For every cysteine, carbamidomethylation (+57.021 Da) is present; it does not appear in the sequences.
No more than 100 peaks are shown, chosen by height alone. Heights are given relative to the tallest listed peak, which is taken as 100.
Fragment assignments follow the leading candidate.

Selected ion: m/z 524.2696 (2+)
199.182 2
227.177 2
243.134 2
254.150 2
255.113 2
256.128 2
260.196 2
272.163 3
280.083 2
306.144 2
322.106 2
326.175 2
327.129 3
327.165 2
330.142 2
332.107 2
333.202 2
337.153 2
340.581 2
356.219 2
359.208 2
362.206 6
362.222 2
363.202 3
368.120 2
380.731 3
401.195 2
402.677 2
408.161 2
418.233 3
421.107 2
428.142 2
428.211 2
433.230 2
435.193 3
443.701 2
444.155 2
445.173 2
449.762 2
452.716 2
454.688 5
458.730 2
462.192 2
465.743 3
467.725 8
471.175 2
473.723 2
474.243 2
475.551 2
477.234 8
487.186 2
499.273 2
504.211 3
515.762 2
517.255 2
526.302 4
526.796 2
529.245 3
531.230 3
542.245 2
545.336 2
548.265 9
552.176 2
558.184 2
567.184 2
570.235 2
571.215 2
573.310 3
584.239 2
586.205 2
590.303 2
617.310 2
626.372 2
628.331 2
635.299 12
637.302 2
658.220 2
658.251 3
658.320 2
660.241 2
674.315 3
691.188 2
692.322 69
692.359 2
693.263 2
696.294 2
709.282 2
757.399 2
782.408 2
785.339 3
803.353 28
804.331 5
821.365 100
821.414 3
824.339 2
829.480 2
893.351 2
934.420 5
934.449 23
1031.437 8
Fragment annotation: y3 (362.206), y4 (477.234), y5 (548.265), y6 (635.299), y7 (692.322), y8 (821.365), y9 (934.449), y9^2 (467.725), b2 (227.177), b3 (356.219), y7-H2O (674.315), y8-H2O (803.353), y8-NH3 (804.331), y8-NH3^2 (402.677), y9-H2O^2 (458.730), a2 (199.182), precursor-NH3^2 (515.762), int IE (243.134)
Interpretation: IIEGSADNTK - 99%
Mods: none
Bond coverage: 7 of 9
Species: Brucella abortus
Observed mass: 1046.525 Da

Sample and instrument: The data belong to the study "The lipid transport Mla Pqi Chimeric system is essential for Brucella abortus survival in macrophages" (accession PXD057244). The sample derives from Brucella abortus. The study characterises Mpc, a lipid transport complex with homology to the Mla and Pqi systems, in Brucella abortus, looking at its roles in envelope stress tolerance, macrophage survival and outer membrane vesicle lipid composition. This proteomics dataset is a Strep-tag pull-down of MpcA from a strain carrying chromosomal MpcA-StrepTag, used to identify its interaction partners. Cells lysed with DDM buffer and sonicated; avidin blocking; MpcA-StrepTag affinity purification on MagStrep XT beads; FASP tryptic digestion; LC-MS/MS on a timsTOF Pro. The sample: material: cell lysate; extract: Strep-tag affinity pull-down of MpcA (MagStrep XT beads). Proteolysis: trypsin. These spectra were measured on timsTOF Pro.